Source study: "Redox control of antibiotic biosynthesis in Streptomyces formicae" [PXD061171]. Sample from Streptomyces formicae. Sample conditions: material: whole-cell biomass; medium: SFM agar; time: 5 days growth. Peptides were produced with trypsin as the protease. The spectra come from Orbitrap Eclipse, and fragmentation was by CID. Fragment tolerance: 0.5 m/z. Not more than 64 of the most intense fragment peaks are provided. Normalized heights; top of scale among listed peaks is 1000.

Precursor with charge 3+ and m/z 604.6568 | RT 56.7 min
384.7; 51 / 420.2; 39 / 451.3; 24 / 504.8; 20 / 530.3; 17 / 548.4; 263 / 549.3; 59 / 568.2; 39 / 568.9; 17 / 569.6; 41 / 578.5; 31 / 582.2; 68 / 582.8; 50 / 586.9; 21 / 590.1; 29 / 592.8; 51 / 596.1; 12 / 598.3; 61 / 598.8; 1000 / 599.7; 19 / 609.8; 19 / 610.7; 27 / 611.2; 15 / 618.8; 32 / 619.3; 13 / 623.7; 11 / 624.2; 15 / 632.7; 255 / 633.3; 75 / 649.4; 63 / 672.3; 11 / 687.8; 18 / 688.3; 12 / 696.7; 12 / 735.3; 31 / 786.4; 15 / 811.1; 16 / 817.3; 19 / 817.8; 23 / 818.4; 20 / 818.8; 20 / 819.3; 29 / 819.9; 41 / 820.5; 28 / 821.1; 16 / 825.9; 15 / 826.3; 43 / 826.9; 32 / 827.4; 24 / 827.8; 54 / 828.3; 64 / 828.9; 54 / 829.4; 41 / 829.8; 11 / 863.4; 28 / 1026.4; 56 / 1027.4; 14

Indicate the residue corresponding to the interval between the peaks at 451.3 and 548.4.
A difference of 97.1 is observed; it matches proline (P), residue mass 97.1.

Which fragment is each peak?
y1 = 451.3 | y2 = 548.4 | y3 = 649.4 | b1 = 420.2 | b3 = 735.3 | b4 = 863.4 | b5 = 1026.4 | b6^2 = 582.2 | b7^2 = 632.7 | prec-18^3 = 598.8 | y2 13C = 549.3 | b5 13C = 1027.4

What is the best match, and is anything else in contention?
1. (+304.21)-DWEQYHTPK(+304.21) [confident]

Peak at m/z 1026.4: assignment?
Peak m/z 1026.4 -> b5: the first 5 residues (DWEQY), charge 1+.